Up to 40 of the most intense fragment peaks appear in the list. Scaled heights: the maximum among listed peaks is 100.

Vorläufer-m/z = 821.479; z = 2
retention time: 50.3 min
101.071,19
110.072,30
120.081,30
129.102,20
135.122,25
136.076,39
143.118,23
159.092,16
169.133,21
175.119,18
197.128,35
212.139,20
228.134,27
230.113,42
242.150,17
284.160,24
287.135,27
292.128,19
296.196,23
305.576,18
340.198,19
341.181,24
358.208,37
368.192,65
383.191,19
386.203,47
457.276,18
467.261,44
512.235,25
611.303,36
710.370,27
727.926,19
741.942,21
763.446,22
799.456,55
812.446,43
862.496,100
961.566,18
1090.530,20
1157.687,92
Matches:
- GTAGVVPVVPGEVEVVK(+6.02) | 90%
PTMs: a heavy SILAC label on K17
Share of listed intensity explained: 50%
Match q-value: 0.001
Protein match: Mitogen-activated protein kinase 3 (Mapk3, Q63844)
Protein positions: 17-33
Peaks accounted for:
101.071,19 "n/a"
110.072,30 "n/a"
120.081,30 "n/a"
129.102,20 "n/a"
135.122,25 "y1-H2O"
136.076,39 "n/a"
143.118,23 "n/a"
159.092,16 "n/a"
169.133,21 "n/a"
175.119,18 "n/a"
197.128,35 "n/a"
212.139,20 "n/a"
228.134,27 "internal-AGV"
230.113,42 "b3"
242.150,17 "n/a"
284.160,24 "n/a"
287.135,27 "b4"
292.128,19 "n/a"
296.196,23 "internal-VVP"
305.576,18 "n/a"
340.198,19 "n/a"
341.181,24 "n/a"
358.208,37 "a5"
368.192,65 "b5-H2O"
383.191,19 "internal-VPGE"
386.203,47 "b5"
457.276,18 "n/a"
467.261,44 "b6-H2O"
512.235,25 "internal-PGEVE"
611.303,36 "internal-PGEVEV"
710.370,27 "n/a"
727.926,19 "n/a"
741.942,21 "n/a"
763.446,22 "n/a"
799.456,55 "n/a"
812.446,43 "n/a"
862.496,100 "y8"
961.566,18 "y9"
1090.530,20 "n/a"
1157.687,92 "y11"

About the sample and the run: The sample under study is from Mus musculus. For digestion, trypsin was used. How were the ions fragmented? By HCD.